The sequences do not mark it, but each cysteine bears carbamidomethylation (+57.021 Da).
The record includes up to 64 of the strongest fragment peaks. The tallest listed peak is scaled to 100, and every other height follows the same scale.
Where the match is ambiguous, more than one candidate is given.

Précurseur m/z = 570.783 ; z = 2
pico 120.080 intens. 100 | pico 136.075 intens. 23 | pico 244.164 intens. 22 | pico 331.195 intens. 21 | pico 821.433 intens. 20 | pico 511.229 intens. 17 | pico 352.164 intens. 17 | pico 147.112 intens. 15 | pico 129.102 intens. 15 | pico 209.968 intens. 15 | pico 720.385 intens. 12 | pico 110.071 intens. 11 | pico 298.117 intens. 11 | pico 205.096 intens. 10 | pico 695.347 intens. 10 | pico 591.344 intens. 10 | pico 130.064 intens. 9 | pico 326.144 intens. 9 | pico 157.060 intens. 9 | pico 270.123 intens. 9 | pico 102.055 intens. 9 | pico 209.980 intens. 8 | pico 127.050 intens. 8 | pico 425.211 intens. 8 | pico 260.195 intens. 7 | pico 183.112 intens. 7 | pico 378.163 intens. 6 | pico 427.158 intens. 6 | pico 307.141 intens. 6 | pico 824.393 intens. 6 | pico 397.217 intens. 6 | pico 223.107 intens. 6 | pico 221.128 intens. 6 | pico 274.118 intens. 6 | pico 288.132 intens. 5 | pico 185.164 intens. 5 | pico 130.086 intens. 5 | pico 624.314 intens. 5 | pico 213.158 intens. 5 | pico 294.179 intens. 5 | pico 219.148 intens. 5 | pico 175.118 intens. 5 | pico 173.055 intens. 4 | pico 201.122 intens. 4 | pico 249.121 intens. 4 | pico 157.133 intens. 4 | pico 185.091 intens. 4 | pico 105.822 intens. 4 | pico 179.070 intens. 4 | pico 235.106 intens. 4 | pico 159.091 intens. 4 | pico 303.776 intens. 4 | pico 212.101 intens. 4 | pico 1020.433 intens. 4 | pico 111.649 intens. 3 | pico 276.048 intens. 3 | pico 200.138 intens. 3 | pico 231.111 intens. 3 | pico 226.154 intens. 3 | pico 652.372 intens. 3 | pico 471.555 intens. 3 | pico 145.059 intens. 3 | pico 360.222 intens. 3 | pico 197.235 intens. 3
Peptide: GDFTEFISPK [near certain, 99%]
Mods: none | Explained intensity: 42% | Backbone bonds with an ion: 7 of 9 | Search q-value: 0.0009 | Neutral mass: 1139.551 Da | Residues the ladder does not order: G1-D2, F6-I7
Peak identities:
  102.055 imm. E
  120.080 imm. F
  129.102 y1-H2O
  130.086 y1-NH3
  145.059 a2
  147.112 y1
  173.055 b2
  226.154 y2-H2O
  244.164 y2
  331.195 y3
  378.163 internal FTE
  591.344 y5
  720.385 y6
  821.433 y7

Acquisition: The sample material stems from Actinia fragacea. Experimental condition: extract: SDT buffer protein extract, trypsin digest. Digestion of the proteins employed trypsin. Which instrument? Q Exactive HF.